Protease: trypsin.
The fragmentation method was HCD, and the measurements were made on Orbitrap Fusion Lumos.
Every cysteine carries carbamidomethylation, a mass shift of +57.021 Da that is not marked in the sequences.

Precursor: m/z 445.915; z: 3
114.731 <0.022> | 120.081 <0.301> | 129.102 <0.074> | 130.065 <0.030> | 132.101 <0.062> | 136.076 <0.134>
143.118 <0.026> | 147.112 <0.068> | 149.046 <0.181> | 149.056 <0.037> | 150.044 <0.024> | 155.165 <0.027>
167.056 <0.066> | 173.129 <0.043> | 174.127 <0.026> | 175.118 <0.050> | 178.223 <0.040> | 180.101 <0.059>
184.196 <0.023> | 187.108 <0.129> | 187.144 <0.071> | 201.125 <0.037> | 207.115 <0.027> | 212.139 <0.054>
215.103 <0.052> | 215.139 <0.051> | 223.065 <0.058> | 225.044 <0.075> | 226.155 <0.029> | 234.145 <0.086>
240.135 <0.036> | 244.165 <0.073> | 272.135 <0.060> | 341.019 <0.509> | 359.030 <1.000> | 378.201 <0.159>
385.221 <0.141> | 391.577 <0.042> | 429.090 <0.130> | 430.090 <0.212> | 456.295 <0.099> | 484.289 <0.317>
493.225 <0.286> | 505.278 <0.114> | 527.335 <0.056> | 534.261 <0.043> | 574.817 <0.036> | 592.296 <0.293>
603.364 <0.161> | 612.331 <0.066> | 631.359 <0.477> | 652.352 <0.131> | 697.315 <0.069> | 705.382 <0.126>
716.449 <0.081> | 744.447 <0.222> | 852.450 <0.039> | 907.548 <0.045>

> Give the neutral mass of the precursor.
1334.723 Da, the result of (m/z minus 1.00728) times 3.

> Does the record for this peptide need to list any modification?
Nope.

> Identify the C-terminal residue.
The residue is lysine (K).

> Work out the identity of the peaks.
m/z 147.112: y1 +K
m/z 234.145: y2 +S
m/z 378.201: y4 +GS
m/z 493.225: y5 +D
m/z 592.296: y6 +V
m/z 705.382: y7 +L
m/z 852.450: y8 +F
m/z 272.135: b2 +RD
m/z 385.221: b3 +I
m/z 484.289: b4 +V
m/z 631.359: b5 +F
m/z 744.447: b6 +L
m/z 129.102: y1-H2O
m/z 456.295: a4
m/z 603.364: a5
m/z 716.449: a6
m/z 120.081: immonium F

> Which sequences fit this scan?
RDIVFLVDGSSK
Confidence in the match: almost certain

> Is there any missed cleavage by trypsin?
Missed sites: 1, after R1.

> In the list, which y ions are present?
y1, y2, y4, y5, y6, y7 and y8.